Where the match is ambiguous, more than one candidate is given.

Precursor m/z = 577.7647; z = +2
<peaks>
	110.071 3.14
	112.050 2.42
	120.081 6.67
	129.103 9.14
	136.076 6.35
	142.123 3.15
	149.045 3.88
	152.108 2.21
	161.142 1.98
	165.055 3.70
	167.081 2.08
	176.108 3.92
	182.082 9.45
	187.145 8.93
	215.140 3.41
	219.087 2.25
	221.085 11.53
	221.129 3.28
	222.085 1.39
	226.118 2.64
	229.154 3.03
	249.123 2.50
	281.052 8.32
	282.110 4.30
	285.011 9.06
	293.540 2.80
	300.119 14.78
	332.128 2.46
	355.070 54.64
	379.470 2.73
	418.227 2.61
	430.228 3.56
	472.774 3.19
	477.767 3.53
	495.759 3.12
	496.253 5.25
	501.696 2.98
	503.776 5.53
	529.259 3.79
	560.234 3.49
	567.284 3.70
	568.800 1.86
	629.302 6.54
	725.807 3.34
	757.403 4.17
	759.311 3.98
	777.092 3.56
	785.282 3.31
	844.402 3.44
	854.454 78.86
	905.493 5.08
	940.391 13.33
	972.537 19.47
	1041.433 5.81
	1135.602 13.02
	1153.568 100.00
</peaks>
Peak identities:
y7	940.39
y1	182.08
a2	187.15
immonium Y	136.08
y8	1041.43
y4	567.28
b7	844.40
b2	215.14
Assignment: LTDEEKQEY (0.90)
Modified residues: none
Formula: C49H75N11O21
Theoretical neutral mass: 1153.5139 Da
Mass error: +0.8 ppm
Backbone bonds with an ion: 5 of 8
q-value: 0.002
Protein match: SWI/SNF-related matrix-associated actin-dependent regulator of chromatin subfamily E member 1 (SMARCE1, Q969G3)
Residues the ladder does not order: D3-E5, K6-Q7
Probably mixed in: PSDPKQYRY [z=2] - b3 300.12, y4 629.30, y5 757.40, y6 854.45

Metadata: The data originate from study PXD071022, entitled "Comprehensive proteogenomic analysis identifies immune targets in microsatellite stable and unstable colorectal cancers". In terms of species, the sample is from Homo sapiens. Conditions of this sample: material: primary tumor tissue (large intestine); clinical group: mucinous adenocarcinoma; extract: HLA class I peptides (W6/32 immunoprecipitation). Digestion: none; peptides measured without protease treatment. Instrument = Orbitrap Ascend.